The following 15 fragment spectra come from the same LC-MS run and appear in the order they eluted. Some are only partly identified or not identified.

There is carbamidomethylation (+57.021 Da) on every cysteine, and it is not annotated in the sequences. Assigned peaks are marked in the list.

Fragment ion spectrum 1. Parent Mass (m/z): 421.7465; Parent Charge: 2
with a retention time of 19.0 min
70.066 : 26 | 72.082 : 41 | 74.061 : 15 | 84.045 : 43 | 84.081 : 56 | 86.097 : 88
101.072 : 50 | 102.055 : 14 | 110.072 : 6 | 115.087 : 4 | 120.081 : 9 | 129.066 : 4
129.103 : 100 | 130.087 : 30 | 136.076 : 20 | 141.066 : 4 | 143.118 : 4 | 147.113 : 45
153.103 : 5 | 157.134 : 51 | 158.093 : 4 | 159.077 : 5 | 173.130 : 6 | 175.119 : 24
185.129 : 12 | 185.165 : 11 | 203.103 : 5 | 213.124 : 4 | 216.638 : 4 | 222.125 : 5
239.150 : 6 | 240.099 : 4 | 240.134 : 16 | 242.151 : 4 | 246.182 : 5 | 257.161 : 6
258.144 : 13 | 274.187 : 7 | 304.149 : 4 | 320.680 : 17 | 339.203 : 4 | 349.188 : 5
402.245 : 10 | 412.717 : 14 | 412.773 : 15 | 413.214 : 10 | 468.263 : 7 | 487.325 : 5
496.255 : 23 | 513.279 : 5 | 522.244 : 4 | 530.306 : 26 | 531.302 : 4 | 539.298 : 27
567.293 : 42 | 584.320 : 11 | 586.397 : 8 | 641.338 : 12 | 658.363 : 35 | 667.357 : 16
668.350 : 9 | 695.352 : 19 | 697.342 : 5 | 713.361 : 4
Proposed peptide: none found

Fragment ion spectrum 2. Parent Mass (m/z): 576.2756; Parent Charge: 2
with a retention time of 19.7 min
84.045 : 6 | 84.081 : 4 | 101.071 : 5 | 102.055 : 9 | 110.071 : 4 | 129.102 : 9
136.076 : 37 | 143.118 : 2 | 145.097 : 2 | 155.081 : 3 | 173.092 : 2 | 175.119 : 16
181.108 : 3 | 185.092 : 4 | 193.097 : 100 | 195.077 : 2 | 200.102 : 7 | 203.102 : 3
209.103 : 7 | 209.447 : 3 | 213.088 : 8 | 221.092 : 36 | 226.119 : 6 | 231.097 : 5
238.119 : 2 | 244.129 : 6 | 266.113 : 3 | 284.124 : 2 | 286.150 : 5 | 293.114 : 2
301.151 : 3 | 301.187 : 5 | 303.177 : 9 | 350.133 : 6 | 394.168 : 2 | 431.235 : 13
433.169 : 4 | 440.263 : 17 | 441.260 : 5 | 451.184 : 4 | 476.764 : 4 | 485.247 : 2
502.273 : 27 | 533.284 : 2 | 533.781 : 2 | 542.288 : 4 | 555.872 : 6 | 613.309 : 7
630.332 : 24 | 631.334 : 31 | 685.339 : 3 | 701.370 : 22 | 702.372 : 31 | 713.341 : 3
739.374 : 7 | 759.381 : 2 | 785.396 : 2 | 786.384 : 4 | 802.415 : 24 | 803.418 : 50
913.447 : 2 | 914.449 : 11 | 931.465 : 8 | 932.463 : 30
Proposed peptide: no reliable match

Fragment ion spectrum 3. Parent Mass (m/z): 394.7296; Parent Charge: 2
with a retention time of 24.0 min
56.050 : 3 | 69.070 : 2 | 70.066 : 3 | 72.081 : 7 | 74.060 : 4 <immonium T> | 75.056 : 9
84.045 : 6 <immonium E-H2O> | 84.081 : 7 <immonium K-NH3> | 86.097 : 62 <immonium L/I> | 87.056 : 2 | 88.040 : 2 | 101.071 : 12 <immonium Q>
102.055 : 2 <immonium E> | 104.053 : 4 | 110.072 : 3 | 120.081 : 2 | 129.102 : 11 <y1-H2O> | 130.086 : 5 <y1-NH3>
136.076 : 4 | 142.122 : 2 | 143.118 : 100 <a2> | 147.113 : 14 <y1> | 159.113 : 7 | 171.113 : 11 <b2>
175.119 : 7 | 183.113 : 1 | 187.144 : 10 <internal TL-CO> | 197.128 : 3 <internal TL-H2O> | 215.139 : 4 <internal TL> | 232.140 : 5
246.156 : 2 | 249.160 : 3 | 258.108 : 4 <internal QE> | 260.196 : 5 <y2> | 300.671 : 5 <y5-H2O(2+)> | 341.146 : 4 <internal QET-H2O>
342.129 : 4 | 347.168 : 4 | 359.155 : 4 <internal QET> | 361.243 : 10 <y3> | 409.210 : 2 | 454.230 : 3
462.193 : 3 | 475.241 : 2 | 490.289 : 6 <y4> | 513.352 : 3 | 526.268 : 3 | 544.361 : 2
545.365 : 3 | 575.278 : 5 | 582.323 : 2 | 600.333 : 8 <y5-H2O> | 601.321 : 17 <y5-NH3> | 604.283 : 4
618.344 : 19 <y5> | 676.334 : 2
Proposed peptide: GIQETLK [probable]
Cleavages seen: 5 of 6

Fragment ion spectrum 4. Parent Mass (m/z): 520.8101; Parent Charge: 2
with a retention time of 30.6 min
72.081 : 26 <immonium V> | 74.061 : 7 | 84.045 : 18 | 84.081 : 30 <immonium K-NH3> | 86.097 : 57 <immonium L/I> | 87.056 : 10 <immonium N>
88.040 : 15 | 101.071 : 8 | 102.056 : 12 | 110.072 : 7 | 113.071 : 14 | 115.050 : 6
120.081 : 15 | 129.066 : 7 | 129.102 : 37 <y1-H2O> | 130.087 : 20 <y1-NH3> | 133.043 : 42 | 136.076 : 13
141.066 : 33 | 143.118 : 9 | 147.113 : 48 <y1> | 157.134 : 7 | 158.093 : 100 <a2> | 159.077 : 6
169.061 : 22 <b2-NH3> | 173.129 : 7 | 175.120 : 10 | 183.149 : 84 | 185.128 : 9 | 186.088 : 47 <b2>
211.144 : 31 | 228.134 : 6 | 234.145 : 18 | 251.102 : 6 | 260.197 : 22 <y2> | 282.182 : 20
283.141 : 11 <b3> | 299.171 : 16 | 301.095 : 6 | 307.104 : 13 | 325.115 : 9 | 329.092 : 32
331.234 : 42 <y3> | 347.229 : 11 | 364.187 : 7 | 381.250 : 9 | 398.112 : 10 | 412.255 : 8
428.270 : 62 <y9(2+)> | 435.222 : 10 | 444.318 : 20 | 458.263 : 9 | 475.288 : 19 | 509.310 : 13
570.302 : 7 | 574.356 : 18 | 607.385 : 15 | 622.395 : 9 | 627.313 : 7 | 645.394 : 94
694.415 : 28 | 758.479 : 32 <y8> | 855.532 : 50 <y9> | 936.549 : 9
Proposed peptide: ANPVASAVAIK [favoured]

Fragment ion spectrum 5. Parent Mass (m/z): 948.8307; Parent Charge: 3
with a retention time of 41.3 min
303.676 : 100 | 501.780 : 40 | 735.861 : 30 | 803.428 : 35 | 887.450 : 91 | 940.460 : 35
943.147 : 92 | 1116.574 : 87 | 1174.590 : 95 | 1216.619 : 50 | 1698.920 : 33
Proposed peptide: no peptide assigned

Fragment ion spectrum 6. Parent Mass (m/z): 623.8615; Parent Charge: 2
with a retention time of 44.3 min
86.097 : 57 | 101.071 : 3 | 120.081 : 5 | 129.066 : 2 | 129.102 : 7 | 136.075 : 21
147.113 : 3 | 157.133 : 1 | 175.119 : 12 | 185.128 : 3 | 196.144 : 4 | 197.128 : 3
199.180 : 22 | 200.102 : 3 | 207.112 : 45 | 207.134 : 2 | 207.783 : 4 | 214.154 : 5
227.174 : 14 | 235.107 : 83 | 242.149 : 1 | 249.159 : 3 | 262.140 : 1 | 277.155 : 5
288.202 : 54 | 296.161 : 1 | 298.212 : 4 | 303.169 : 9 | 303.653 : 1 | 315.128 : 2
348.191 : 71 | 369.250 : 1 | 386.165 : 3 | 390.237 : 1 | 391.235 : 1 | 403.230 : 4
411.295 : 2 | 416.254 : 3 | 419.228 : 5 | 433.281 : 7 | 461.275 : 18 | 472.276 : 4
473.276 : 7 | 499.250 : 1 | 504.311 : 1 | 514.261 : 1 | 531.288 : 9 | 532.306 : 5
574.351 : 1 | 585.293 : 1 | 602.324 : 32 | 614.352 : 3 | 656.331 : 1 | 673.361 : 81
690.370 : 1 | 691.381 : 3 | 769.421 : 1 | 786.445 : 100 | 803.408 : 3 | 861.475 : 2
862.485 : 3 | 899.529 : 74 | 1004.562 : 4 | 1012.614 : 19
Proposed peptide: none found

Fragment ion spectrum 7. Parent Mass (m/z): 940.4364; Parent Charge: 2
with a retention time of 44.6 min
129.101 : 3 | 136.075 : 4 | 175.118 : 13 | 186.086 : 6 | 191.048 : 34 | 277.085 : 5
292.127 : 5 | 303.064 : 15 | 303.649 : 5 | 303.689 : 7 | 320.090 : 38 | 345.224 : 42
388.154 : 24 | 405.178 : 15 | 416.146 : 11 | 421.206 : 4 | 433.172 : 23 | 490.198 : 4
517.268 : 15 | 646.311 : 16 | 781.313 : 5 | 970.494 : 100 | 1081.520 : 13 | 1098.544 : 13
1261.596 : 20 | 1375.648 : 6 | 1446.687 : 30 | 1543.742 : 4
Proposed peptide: unknown

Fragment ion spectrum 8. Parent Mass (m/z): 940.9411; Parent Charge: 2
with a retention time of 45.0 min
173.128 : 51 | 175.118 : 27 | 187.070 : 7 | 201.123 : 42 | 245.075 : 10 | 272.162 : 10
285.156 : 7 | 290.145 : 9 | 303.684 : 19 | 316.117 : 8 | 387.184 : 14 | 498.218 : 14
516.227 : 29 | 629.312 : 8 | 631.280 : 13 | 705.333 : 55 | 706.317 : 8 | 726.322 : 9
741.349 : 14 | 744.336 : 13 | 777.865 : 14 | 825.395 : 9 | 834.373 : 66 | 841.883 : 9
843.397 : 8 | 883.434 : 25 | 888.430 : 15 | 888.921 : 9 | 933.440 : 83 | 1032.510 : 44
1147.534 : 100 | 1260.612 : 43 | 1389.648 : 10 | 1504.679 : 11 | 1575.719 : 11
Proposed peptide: unidentified

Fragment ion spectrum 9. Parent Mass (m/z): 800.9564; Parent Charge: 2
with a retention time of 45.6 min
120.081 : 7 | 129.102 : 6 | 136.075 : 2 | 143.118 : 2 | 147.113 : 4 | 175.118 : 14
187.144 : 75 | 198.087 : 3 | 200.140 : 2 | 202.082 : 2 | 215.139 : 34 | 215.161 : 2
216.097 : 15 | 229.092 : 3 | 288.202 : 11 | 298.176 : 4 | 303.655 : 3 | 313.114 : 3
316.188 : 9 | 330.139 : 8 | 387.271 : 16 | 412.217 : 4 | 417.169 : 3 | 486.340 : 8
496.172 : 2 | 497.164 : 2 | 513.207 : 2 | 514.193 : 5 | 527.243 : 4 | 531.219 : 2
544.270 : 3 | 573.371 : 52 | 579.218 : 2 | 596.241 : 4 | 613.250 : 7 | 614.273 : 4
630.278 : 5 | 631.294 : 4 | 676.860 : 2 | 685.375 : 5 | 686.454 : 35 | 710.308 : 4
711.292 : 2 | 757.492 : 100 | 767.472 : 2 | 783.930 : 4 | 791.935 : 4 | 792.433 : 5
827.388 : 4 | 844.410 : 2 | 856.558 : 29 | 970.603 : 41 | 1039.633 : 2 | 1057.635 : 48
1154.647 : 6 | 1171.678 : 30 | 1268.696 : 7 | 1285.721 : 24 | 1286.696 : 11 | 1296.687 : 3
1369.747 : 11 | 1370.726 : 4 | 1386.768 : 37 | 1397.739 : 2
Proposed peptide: none found

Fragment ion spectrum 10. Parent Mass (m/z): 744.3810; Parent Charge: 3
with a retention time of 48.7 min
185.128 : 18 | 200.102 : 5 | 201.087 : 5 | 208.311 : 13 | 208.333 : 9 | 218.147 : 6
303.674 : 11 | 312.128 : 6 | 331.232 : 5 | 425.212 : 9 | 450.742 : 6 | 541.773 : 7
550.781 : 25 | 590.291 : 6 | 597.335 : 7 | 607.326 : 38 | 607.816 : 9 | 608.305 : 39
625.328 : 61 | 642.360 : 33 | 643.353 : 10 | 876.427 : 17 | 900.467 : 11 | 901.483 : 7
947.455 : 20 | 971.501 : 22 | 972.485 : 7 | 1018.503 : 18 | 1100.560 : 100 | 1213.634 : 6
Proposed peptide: no peptide assigned

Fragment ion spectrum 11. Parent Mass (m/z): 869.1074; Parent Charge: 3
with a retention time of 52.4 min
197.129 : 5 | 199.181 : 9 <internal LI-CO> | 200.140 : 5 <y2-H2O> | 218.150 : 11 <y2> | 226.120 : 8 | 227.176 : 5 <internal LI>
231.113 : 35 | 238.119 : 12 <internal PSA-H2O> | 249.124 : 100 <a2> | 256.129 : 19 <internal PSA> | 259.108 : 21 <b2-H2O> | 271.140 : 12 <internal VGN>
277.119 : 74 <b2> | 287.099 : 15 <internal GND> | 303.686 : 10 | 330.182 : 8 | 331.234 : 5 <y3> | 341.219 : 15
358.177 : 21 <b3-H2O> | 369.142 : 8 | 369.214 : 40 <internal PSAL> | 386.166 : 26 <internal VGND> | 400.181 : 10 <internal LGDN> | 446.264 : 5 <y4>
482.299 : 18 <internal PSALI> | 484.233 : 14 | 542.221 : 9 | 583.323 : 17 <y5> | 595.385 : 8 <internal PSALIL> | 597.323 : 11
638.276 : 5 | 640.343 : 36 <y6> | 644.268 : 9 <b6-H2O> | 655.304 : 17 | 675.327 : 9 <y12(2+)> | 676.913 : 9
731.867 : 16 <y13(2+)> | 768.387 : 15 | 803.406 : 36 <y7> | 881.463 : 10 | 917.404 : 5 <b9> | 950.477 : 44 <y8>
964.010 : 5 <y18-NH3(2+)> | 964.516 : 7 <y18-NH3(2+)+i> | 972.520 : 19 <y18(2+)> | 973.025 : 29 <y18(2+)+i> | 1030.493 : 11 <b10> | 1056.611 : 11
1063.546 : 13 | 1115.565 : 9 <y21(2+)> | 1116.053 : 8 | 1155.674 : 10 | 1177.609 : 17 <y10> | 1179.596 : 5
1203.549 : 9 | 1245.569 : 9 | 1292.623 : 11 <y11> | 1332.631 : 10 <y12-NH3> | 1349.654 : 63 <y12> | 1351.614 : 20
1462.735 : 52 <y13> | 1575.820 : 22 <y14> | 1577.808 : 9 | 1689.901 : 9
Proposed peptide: EFVGNDPSALILGDNIFYGHDLAK [secure]
Cleavages seen: 16 of 23

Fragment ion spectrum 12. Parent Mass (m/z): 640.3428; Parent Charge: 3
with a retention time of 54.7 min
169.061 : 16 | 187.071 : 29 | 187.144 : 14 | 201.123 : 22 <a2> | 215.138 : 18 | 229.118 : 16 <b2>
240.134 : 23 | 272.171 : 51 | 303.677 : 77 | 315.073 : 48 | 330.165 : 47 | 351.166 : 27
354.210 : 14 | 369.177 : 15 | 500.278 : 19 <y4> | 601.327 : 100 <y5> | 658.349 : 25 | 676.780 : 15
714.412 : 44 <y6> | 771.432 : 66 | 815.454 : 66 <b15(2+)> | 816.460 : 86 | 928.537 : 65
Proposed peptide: IDGKPVWHTGNLTPLDR [probable]
Cleavages seen: 5 of 16

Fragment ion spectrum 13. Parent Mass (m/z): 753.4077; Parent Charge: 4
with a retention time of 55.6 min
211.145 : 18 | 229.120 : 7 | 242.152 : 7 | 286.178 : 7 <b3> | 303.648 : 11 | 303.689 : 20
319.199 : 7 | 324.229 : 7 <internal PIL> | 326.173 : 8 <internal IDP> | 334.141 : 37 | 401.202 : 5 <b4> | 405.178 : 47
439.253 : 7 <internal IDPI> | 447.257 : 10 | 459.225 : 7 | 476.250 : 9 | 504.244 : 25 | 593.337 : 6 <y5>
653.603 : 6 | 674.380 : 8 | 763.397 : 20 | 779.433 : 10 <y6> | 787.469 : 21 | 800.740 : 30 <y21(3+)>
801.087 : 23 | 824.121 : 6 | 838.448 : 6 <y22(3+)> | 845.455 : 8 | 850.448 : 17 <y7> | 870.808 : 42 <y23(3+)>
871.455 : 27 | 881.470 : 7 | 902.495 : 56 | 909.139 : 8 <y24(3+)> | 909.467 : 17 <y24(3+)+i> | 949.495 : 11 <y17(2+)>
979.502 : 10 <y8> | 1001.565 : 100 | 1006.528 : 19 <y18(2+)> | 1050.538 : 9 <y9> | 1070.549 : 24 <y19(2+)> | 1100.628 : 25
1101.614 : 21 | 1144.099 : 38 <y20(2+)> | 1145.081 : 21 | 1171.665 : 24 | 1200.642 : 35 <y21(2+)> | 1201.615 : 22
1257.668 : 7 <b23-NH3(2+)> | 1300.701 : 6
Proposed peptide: TAIDPILFQNVVRPMGAHAEAWLAAYR [probable]
Cleavages seen: 13 of 26

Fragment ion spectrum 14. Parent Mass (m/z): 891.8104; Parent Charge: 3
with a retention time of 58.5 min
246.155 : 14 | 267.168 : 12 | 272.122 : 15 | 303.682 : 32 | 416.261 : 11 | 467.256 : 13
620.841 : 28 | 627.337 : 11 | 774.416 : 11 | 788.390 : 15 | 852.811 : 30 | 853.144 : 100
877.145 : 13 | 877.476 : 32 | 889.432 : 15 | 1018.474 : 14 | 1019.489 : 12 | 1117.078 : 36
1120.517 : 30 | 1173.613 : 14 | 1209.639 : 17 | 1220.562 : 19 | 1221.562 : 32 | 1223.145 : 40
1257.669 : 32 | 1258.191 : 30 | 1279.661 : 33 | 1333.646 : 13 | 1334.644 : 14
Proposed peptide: unidentified

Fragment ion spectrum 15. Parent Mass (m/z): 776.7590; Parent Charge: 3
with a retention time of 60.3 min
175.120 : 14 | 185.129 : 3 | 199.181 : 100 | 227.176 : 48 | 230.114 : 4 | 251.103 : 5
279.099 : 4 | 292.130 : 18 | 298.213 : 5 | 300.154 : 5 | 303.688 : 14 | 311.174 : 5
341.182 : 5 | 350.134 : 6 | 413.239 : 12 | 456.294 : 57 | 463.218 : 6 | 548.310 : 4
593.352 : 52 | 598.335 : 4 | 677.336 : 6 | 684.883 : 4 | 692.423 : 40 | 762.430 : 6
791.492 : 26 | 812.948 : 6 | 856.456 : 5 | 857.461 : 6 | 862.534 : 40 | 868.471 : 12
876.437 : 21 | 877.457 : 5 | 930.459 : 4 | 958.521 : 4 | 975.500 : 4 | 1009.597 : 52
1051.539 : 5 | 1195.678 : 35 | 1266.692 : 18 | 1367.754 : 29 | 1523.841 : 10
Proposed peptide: no reliable match

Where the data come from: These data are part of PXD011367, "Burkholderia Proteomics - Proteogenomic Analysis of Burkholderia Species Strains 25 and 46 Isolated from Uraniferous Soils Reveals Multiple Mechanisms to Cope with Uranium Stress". The sample comes from Burkholderia sp. H5.7(2011). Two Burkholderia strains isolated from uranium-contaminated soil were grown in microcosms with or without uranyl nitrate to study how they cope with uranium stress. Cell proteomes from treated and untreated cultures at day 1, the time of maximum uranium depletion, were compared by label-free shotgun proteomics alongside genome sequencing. Sample conditions: strain: SRS-46; genome: SAMN08567954; material: cells; treatment: uranyl nitrate; dose: 1000 µM uranium; time: 1 day; medium: 4 M medium with 0.04% yeast extract. Proteolysis: trypsin. The measurements were made on Q Exactive.